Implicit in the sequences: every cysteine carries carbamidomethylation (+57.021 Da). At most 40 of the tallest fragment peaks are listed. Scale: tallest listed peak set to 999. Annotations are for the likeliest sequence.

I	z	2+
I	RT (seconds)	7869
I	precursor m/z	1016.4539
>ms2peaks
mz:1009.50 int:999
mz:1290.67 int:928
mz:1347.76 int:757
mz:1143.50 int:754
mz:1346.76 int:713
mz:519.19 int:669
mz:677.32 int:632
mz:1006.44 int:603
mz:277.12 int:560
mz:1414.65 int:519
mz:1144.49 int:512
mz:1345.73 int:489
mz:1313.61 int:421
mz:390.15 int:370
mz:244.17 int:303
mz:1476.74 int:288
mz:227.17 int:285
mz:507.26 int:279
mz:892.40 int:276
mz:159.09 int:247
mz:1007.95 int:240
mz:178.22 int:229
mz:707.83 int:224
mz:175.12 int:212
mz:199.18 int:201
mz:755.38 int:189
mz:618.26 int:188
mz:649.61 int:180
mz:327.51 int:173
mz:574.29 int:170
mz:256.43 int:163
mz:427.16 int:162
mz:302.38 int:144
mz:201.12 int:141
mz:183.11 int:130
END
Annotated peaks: 159.09: imm(W); 175.12: y(1); 390.15: b(3); 519.19: b(4); 618.26: b(5); 677.32: y(5); 707.83: y(12)^2+; 1006.44: y(8); 1007.95: parent-NH3^2+; 1143.50: y(9); 1313.61: y(11); 1414.65: y(12)
Putative peptide: [Glu->pyro-Glu]-EMFEVTGLHDVDQGWMR, 0.70

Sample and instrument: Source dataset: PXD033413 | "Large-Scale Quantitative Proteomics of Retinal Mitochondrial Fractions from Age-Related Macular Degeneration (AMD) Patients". Organism of origin: Homo sapiens. Peptides were produced with trypsin as the protease. Acquisition instrument: Orbitrap Fusion Lumos.